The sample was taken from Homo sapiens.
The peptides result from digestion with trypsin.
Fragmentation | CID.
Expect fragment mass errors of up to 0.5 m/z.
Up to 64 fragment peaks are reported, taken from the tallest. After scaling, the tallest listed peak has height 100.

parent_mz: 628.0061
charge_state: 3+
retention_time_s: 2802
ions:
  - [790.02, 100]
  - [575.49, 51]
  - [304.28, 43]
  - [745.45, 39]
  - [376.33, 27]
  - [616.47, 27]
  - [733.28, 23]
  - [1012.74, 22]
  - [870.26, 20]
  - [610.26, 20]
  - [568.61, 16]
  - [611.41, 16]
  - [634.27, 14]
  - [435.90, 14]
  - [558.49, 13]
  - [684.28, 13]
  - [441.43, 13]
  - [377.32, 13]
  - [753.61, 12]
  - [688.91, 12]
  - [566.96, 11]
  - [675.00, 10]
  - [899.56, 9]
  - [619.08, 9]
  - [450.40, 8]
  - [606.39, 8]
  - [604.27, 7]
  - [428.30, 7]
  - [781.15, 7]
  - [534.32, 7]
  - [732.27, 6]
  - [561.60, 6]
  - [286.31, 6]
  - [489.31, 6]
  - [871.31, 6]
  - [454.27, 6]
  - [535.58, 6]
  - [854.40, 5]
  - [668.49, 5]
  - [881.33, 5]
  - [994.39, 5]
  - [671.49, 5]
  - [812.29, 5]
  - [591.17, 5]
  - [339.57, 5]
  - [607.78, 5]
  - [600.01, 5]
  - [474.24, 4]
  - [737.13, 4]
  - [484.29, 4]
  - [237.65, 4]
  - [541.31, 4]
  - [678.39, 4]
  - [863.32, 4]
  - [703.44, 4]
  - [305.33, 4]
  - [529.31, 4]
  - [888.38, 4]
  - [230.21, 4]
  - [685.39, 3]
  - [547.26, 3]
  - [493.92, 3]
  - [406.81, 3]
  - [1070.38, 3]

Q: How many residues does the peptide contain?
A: Residues: 14.

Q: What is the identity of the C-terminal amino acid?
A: Residue: arginine (R).

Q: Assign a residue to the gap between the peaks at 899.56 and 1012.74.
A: The interval measures 113.18 and matches leucine or isoleucine (L/I), residue mass 113.08.

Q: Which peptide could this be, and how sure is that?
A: (+229.16)-FPPIQSIHVSQDER
Posterior probability: 99%

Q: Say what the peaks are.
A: 304.28 y2+, 435.90 y7++, 450.40 b6++, 474.24 b2+, 529.31 y4-H2O+, 547.26 y4+, 575.49 b8++, 600.01 y10++, 634.27 y5+, 668.49 b10++, 684.28 b4+, 685.39 b4+ isotope, 733.28 y6+, 753.61 y13++, 790.02 b12++, 870.26 y7+, 871.31 y7+ isotope, 899.56 b6+, 1012.74 b7+

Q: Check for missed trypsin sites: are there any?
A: The peptide contains none.